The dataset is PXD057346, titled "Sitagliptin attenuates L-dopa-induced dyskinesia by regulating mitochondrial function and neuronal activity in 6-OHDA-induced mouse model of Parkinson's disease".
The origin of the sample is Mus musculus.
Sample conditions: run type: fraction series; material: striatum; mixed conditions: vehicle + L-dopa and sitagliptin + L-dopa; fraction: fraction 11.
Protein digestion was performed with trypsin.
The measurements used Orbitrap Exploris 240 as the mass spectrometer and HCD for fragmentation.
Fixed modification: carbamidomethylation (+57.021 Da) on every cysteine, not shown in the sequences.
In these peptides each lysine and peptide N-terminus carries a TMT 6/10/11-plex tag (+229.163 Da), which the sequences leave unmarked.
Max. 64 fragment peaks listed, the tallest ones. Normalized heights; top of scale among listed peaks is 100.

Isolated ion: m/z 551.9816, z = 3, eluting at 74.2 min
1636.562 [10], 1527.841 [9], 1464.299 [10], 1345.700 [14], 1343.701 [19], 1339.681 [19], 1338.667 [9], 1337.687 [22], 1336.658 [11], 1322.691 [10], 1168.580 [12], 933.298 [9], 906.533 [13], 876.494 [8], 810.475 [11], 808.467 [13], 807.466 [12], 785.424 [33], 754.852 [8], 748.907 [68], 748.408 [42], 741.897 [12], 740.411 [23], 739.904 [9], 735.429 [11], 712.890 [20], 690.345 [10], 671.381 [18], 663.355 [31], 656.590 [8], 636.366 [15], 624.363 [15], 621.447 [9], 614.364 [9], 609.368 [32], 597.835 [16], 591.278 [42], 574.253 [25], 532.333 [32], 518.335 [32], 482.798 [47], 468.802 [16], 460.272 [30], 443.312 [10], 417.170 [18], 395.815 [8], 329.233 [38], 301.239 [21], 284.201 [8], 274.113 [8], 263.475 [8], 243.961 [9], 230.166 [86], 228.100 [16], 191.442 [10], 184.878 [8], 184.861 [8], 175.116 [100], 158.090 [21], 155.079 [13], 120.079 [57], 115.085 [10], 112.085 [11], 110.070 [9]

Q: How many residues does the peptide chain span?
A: The peptide has 10 residues.

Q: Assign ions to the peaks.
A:
175.116	y1+ +R
591.278	y5+
690.345	y6+ +V
597.835	y8++ +FK
663.355	y9++ +M
329.233	b1+ +V
460.272	b2+ +M
482.798	b4++ +FK
532.333	b5++ +V
609.368	b7++ +PG
740.411	b9++ +FD
158.090	y1-NH3+
574.253	y5-NH3+
301.239	a1+
155.079	internal PG
417.170	internal PGFD
636.366	internal MFK
735.429	internal MFKV
112.085	immonium R-NH3
120.079	immonium F
230.166	cleaved tag

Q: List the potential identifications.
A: VMFKVPGFDR
Reliability: confident

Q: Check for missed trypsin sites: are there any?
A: 1; cleavage was missed after K4.